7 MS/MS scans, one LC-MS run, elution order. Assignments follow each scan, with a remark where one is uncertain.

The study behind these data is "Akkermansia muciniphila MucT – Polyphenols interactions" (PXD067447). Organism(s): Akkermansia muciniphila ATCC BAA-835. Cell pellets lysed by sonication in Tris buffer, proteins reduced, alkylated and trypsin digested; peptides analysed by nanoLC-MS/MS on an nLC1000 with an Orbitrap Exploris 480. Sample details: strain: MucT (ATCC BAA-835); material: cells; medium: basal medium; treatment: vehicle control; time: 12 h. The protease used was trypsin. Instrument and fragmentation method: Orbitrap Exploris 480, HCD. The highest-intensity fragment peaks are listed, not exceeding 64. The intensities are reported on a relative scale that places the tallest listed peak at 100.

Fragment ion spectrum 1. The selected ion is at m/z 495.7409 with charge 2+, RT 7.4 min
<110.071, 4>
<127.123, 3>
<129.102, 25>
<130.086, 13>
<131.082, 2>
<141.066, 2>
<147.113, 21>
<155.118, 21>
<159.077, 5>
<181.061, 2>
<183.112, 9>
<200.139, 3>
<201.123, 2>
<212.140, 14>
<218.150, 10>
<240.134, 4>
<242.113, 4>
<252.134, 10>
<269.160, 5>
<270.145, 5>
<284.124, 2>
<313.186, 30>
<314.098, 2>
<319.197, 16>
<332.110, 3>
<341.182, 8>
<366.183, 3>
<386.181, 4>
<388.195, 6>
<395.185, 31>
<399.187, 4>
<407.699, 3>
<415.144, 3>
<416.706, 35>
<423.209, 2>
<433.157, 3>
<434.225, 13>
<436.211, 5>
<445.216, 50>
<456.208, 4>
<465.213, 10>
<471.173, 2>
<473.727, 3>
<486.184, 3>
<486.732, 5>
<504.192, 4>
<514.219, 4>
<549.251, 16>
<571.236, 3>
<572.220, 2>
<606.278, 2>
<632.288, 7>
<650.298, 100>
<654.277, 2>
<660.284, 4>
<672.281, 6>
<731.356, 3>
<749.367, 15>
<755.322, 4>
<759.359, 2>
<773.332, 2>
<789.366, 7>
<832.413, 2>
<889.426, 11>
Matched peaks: y1 = 147.11, y2 = 218.15, y3 = 319.20, y4 = 434.23, y5 = 549.25, y6 = 650.30, y7 = 749.37, y8(2+) = 416.71, y9 = 889.43, y9(2+) = 445.22, b2 = 159.08, b3 = 242.11, b4 = 341.18, b7 = 672.28, b8 = 773.33, y1-H2O = 129.10, y1-NH3 = 130.09, y2-H2O = 200.14, y2-NH3 = 201.12, y6-H2O = 632.29, y7-H2O = 731.36, y7-H2O(2+) = 366.18, y8-H2O(2+) = 407.70, y9-H2O(2+) = 436.21, b2-H2O = 141.07, b7-H2O = 654.28, b8-H2O = 755.32, a2 = 131.08, a4 = 313.19, p-H2O(2+) = 486.73, int. T(-18.01)V-CO = 155.12, int. T(-18.01)V = 183.11, int. GT(-18.01)V = 240.13, int. TDD-H2O = 314.10, int. TDD = 332.11, int. T(-18.01)VTD = 399.19, int. TDDT = 433.16
Assignment: TGT(-18.01)VTDDTAK, probability 90%
Matched intensity: 77%
Protein's organism: Akkermansia muciniphila

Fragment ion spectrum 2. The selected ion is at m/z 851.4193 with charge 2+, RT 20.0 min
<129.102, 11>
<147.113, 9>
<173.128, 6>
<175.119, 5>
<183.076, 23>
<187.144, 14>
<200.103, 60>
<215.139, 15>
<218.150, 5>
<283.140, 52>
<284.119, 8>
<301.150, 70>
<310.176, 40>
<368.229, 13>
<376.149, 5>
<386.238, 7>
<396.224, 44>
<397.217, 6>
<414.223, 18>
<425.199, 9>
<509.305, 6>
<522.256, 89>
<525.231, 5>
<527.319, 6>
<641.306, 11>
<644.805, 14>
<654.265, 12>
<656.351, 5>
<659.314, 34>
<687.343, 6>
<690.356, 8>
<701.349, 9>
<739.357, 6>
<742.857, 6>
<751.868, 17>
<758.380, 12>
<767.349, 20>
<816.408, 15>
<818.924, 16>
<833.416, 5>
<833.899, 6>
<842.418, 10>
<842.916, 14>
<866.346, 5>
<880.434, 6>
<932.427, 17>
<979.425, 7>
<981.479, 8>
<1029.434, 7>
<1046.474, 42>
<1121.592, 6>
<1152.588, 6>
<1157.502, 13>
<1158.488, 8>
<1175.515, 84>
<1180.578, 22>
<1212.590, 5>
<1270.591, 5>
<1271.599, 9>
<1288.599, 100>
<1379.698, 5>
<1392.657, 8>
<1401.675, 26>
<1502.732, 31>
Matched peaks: y1 = 147.11, y2 = 310.18, y3 = 425.20, y4 = 522.26, y5 = 659.31, y6 = 758.38, y7 = 932.43, y8 = 1046.47, y9 = 1175.52, y10 = 1288.60, y10(2+) = 644.81, y11 = 1401.68, y11(2+) = 701.35, y12 = 1502.73, y12(2+) = 751.87, b2 = 200.10, b3 = 301.15, b5 = 527.32, b10 = 1180.58, b12 = 1392.66, y1-H2O = 129.10, y5-H2O = 641.31, y9-H2O = 1157.50, y9-NH3 = 1158.49, y10-H2O = 1270.59, y12-H2O(2+) = 742.86, b2-NH3 = 183.08, b3-H2O = 283.14, b4-H2O = 396.22, b5-H2O = 509.31, a10 = 1152.59, p-H2O(2+) = 842.42, int. TI-CO = 187.14, int. TI = 215.14, int. PDY = 376.15, p-H2O(2+) isotope = 842.92
Assignment: AQTIIENC(+71.04)VHPDYK, probability 90%
Matched intensity: 80%
Protein's organism: Akkermansia muciniphila

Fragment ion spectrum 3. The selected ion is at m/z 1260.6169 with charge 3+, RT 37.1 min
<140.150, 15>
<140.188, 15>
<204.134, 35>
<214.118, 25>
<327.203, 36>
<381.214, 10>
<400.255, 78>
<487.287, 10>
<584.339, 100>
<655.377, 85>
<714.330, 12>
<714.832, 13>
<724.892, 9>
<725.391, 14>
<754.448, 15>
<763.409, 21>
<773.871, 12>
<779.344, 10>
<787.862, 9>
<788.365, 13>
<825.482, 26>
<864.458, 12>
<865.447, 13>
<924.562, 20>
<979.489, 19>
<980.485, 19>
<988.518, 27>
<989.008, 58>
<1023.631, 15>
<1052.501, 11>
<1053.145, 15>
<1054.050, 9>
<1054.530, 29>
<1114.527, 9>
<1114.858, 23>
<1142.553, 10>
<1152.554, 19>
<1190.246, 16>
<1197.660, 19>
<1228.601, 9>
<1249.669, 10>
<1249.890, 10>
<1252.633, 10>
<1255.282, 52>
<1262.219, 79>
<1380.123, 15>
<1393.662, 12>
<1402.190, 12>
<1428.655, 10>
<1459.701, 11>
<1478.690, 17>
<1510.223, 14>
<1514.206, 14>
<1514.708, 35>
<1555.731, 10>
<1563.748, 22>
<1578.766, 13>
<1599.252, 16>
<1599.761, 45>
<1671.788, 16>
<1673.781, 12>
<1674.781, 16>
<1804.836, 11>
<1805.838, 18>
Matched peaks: y2 = 204.13, y4 = 400.26, y5 = 487.29, y6 = 584.34, y7 = 655.38, y8 = 754.45, y9 = 825.48, y10 = 924.56, y11 = 1023.63, y12 = 1197.66, y14(2+) = 724.89, y19(2+) = 988.52, b2 = 214.12, b3 = 327.20, b7 = 763.41, b8 = 864.46, b9 = 979.49, b10 = 1142.55, b13(2+) = 714.33, b14(2+) = 787.86, b15 = 1673.78, b16 = 1804.84, b19(2+) = 1052.50, b25(2+) = 1428.66, y17-H2O(2+) = 865.45, b14-NH3(2+) = 779.34, int. PSPV = 381.21, b13(2+) isotope = 714.83, y14(2+) isotope = 725.39, b14(2+) isotope = 788.37, b9 isotope = 980.49, b15 isotope = 1674.78, b16 isotope = 1805.84
Assignment: VNLIGEHTDYNNGFVMPMALDNHC(+71.04)VVAVAPSPVGK, probability 90%
Matched intensity: 54%
Protein's organism: Akkermansia muciniphila

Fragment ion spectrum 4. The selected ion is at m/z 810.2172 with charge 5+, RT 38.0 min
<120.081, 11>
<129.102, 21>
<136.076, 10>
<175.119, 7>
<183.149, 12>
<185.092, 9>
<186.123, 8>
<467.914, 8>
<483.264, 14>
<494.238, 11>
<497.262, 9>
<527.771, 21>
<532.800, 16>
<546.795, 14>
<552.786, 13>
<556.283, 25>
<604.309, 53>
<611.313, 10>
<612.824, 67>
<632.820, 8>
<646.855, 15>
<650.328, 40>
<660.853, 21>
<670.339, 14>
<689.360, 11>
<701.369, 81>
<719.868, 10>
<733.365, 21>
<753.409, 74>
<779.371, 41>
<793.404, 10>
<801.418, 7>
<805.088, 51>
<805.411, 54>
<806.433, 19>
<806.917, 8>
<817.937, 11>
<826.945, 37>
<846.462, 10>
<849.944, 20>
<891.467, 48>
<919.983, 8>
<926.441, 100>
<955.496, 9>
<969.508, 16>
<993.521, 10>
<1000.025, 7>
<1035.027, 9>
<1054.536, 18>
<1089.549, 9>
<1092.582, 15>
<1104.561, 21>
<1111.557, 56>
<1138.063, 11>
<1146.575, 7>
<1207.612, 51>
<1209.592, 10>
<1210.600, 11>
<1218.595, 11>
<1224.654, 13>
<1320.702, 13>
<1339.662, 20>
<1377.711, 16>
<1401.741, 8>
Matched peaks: y9 = 1104.56, y9(2+) = 552.79, y12 = 1401.74, y12(2+) = 701.37, y12(3+) = 467.91, y14(2+) = 806.43, y19(2+) = 1035.03, y20(3+) = 733.37, b22(2+) = 1218.60, y1-H2O = 129.10, b10-H2O = 1089.55, b22-H2O(2+) = 1209.59, immonium F = 120.08, immonium Y = 136.08
Assignment: ETSLSPEHLIYPVFVHEGTGNQPIPSLPGC(+71.04)TRWSVK, probability 35%

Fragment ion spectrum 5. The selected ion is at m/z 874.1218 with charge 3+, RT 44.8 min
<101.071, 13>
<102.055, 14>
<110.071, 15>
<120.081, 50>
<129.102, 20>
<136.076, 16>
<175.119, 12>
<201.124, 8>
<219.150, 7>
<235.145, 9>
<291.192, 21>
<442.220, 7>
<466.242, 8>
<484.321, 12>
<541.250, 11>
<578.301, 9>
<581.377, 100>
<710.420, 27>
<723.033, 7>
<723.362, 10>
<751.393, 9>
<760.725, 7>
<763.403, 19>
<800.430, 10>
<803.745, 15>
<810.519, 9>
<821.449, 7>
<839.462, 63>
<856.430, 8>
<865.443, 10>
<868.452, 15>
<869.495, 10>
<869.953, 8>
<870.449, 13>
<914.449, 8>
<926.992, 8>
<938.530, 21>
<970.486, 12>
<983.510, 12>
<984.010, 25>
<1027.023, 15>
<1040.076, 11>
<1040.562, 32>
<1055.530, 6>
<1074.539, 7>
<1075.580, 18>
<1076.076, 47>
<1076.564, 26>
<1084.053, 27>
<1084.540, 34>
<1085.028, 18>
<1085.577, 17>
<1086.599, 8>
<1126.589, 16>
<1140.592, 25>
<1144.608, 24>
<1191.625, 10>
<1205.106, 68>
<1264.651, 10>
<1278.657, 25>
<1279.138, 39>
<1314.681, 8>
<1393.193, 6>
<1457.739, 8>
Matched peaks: y1 = 175.12, y3 = 466.24, y9(2+) = 578.30, y14(2+) = 870.45, y15(2+) = 926.99, y16(2+) = 984.01, y17(2+) = 1040.56, y18(2+) = 1076.08, y19(2+) = 1144.61, y19(3+) = 763.40, b5 = 541.25, b17-NH3(2+) = 983.51, p-NH3(3+) = 868.45, immonium Q = 101.07, immonium H = 110.07, immonium F = 120.08, immonium Y = 136.08
Assignment: GFQHALNIQN(+0.98)IIDITFRGDYQR, probability 45%; GFQHALNIQNIIDITFRGDYQR with an M+1 precursor, probability 20%; GFQHALNIQ(+0.98)NIIDITFRGDYQR, probability 15%; GFQHALN(+0.98)IQNIIDITFRGDYQR, probability 5%
A deamidated peptide is hard to tell from a heavier isotope of the unmodified one.
Protein's organism: Akkermansia muciniphila

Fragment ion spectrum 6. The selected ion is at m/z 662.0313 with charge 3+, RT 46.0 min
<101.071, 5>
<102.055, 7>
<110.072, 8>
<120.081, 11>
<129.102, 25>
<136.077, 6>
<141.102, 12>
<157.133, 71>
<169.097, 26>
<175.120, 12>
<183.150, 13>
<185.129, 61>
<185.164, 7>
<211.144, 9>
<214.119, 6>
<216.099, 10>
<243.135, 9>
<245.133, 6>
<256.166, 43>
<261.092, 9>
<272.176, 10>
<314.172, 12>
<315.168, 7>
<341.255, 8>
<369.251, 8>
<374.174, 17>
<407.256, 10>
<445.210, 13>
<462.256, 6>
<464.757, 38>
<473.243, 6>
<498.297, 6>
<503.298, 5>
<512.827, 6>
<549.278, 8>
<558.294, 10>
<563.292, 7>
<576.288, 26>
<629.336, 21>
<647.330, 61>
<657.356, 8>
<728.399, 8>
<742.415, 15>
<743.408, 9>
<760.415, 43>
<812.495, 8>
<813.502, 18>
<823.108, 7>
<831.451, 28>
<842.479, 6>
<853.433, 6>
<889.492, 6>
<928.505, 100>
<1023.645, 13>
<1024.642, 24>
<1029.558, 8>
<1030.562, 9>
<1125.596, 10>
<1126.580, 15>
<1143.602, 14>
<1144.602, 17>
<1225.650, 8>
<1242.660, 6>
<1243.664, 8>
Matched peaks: y1 = 175.12, y3 = 462.26, y4 = 576.29, y5 = 647.33, y6 = 760.42, y7 = 831.45, y8 = 928.51, y8(2+) = 464.76, y9 = 1029.56, y10 = 1143.60, y11 = 1242.66, b2 = 185.13, b3 = 256.17, b4 = 369.25, b5 = 498.30, b6 = 629.34, b7 = 742.42, y10-H2O = 1125.60, y10-NH3 = 1126.58, y10-H2O(2+) = 563.29, y11-NH3 = 1225.65, a2 = 157.13, a4 = 341.26, int. PA-CO = 141.10, int. PA = 169.10, int. VN = 214.12, int. NT = 216.10, int. IE = 243.14, int. ML = 245.13, int. EM = 261.09, int. AIE = 314.17, int. VNT = 315.17, int. IEM = 374.17, int. AIEM = 445.21, int. EMLV = 473.24, immonium E = 102.06, y9 isotope = 1030.56, y10 isotope = 1144.60, y11 isotope = 1243.66
Assignment: ALAIEMLVNTPAIANC(+71.04)IR, probability 75%

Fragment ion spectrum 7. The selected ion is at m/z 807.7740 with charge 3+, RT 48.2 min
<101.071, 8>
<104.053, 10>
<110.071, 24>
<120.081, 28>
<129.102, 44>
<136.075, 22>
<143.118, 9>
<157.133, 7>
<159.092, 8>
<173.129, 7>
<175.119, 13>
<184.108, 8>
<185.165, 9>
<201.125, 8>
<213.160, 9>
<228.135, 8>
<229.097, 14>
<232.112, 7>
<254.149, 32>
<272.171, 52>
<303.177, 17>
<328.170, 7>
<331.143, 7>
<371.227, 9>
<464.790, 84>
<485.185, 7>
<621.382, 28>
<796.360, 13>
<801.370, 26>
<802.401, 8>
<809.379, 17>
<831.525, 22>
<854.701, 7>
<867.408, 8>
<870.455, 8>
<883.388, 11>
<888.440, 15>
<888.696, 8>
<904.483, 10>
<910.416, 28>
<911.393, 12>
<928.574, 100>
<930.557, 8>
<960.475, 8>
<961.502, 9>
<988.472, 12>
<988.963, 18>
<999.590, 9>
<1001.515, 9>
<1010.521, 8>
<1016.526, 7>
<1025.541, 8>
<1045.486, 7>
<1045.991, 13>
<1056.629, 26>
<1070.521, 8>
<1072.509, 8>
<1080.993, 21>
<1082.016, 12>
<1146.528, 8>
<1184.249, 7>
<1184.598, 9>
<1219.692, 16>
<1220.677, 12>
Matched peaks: y1 = 175.12, y5 = 621.38, y7 = 831.53, y8 = 928.57, y8(2+) = 464.79, y9 = 999.59, y10 = 1056.63, y11 = 1219.69, y17(2+) = 961.50, y18(2+) = 1025.54, b4 = 371.23, b8 = 870.46, b9 = 1001.52, y18-H2O(2+) = 1016.53, b3-H2O = 254.15, b10-H2O = 1070.52, b11-NH3 = 1184.60, int. SI-CO = 173.13, int. IV-CO = 185.17, int. SI = 201.13, int. IV = 213.16, int. VQ = 228.14, immonium Q = 101.07, immonium M = 104.05, immonium H = 110.07, immonium Y = 136.08
Assignment: ASIVQEELMSLYGAPPIPLVHR with an M+1 precursor, probability 99%
Matched intensity: 49%
Protein's organism: Akkermansia muciniphila